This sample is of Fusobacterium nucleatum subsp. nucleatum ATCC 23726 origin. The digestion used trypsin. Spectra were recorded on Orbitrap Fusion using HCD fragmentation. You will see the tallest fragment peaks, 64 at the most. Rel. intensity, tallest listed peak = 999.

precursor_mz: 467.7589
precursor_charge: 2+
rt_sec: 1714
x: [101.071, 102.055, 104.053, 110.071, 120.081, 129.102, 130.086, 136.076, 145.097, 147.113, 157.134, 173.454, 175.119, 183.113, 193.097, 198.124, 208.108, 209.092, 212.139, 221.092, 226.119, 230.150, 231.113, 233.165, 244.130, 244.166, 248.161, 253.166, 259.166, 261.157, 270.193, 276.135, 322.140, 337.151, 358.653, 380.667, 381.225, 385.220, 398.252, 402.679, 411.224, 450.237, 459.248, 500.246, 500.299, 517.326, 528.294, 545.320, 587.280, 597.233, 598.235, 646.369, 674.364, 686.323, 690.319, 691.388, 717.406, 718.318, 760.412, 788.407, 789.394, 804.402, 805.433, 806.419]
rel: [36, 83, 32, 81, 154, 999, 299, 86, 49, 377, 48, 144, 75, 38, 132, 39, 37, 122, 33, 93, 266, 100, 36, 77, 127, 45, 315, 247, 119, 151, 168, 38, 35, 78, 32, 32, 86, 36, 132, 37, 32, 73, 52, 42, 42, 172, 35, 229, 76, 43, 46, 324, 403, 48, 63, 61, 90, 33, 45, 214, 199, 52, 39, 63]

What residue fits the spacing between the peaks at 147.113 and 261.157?
Between the peaks lies a gap of 114.044, matching asparagine (N), for which the residue mass is 114.043.

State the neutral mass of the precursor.
It comes to 933.503 Da, via (m/z − 1.00728) × 2.

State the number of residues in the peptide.
Peptide length = 7 residues.

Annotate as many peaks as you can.
147.113: y1 +K, 261.157: y2 +N, 270.193: b2 +IR, 398.252: b3 +Q, 545.320: b4 +F, 674.364: b5 +E, 788.407: b6 +N, 129.102: y1-H2O, 130.086: y1-NH3, 244.130: y2-NH3, 804.402: y6-NH3, 253.166: b2-NH3, 381.225: b3-NH3, 528.294: b4-NH3, 517.326: a4, 646.369: a5, 760.412: a6, 459.248: parent-NH3^2+, 101.071: immonium Q, 102.055: immonium E, 120.081: immonium F

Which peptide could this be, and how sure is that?
1. IRQFENK | 0.99

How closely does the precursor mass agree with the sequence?
The deviation from the calculated m/z of 467.7589 is 0.0 ppm.